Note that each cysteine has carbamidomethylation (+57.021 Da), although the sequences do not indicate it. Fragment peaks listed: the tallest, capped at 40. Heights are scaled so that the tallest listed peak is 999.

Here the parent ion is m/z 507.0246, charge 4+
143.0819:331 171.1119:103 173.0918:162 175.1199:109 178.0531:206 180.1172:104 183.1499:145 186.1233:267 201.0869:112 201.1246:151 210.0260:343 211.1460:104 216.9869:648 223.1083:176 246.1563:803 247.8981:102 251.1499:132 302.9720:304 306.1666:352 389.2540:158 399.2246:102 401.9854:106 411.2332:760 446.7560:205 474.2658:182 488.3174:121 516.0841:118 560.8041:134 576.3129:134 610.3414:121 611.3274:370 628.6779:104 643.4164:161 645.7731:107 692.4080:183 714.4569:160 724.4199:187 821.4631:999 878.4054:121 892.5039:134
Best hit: AAESYGKVVDLAPLHLDAR
Est. probability: 0.99
Calculated monoisotopic mass: 2024.0691 Da; Matched intensity: 63%; Cleavages seen: 10 of 18; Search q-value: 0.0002; Source protein: General transcription factor 3C polypeptide 3 (GTF3C3, Q9Y5Q9); Location: 475-493; Taxon: Homo sapiens; Precursor neutral mass: 2024.069 Da
Fragment assignments:
143.0819 331 b2
171.1119 103 ?
173.0918 162 internal AE-CO
175.1199 109 y1
178.0531 206 ?
180.1172 104 ?
183.1499 145 internal PL-CO
186.1233 267 internal GK
201.0869 112 internal AE
201.1246 151 ?
210.0260 343 ?
211.1460 104 internal PL
216.9869 648 ?
223.1083 176 ?
246.1563 803 y2
247.8981 102 ?
251.1499 132 internal LH
302.9720 304 ?
306.1666 352 y5²⁺
389.2540 158 ?
399.2246 102 internal VDLA
401.9854 106 ?
411.2332 760 y7²⁺
446.7560 205 y8²⁺
474.2658 182 y4
488.3174 121 ?
516.0841 118 ?
560.8041 134 y10²⁺
576.3129 134 internal PLHLD
610.3414 121 y11²⁺
611.3274 370 y5
628.6779 104 ?
643.4164 161 ?
645.7731 107 ?
692.4080 183 ?
714.4569 160 ?
724.4199 187 y6
821.4631 999 y7
878.4054 121 ?
892.5039 134 y8

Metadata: Biological source: Homo sapiens. Enzymatic digestion was performed using trypsin. Acquired on Q Exactive HF with HCD.